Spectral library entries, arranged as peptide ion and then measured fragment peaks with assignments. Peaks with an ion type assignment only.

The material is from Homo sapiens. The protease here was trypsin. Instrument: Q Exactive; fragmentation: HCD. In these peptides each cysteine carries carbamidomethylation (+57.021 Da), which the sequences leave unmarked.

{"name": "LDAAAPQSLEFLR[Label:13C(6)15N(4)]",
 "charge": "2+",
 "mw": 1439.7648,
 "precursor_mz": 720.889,
 "masses": [101.071, 102.055, 120.081, 185.128, 201.123, 214.118, 229.118, 258.108, 272.159, 282.145, 300.155, 313.151, 329.145, 343.198, 371.193, 428.248, 442.227, 445.279, 500.277, 574.317, 774.439, 902.496, 981.526, 999.547, 1070.583, 1141.625],
 "heights": [90, 48, 163, 342, 97, 62, 316, 321, 23, 48, 440, 52, 197, 38, 152, 44, 23, 78, 154, 51, 146, 83, 22, 999, 159, 97],
 "annotation": ["immonium Q", "immonium E", "immonium F", "y1", "a2", "internal AAA", "b2", "internal DAA", "a3", "b3-H2O", "b3", "internal PQS", "internal DAAA", "a4", "b4", "y3-NH3", "b5", "y3", "y8^2+", "y4", "y6", "y7", "y8-H2O", "y8", "y9", "y10"]}
Estimated probability: 99%

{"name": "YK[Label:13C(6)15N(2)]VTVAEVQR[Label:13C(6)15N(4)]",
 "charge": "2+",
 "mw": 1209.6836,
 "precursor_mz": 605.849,
 "masses": [101.071, 102.055, 136.075, 173.129, 183.111, 185.127, 201.123, 228.134, 283.152, 300.179, 381.234, 399.247, 412.254, 541.294, 612.331, 711.400, 812.446, 893.499, 911.514],
 "heights": [74, 121, 439, 50, 46, 274, 56, 43, 51, 440, 75, 301, 145, 60, 372, 279, 999, 43, 780],
 "annotation": ["immonium Q", "immonium E", "immonium Y", "internal VT-CO", "internal VT-H2O", "y1", "internal VT", "internal VQ", "b2-NH3", "b2", "b3-H2O", "b3", "y3", "y4", "y5", "y6", "y7", "y8-H2O", "y8"]}
Estimated probability: 99%